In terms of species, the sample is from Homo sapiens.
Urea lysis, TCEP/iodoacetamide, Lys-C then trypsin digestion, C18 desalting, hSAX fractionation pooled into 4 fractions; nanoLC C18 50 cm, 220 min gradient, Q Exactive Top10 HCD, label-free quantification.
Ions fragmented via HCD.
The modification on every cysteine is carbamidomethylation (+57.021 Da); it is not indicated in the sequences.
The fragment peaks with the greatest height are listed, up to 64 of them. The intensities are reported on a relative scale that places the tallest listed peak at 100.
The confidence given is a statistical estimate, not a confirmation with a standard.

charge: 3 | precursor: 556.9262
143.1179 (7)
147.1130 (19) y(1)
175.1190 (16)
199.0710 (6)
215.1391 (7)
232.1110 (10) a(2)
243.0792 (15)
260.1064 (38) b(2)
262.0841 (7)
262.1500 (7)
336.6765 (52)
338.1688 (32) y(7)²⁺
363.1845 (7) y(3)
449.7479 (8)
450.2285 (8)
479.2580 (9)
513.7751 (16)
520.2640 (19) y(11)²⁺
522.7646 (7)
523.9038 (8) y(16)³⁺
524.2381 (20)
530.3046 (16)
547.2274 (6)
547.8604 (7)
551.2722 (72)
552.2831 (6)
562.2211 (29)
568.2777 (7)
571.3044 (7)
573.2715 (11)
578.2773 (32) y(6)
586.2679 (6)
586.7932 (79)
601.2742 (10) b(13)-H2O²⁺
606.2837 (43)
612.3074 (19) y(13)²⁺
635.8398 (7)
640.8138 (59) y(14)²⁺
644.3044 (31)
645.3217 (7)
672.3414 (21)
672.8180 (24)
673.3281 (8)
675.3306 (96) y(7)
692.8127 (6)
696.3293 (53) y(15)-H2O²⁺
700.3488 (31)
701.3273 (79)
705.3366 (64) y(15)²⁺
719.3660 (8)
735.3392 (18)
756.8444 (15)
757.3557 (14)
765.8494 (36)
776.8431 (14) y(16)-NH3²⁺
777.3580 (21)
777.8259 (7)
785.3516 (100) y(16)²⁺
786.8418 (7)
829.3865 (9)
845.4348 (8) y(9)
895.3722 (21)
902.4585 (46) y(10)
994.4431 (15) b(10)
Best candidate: VCEGPSHGGLPGASSEK
Est. probability: 0.99
PTMs: only the fixed ones; Elemental formula: C68H109N21O26S; Share of listed intensity explained: 43%; Bonds covered: 11 of 16; From protein: Nuclear factor NF-kappa-B p105 subunit (NFKB1, P19838); Location: 60-76; Taxon: Homo sapiens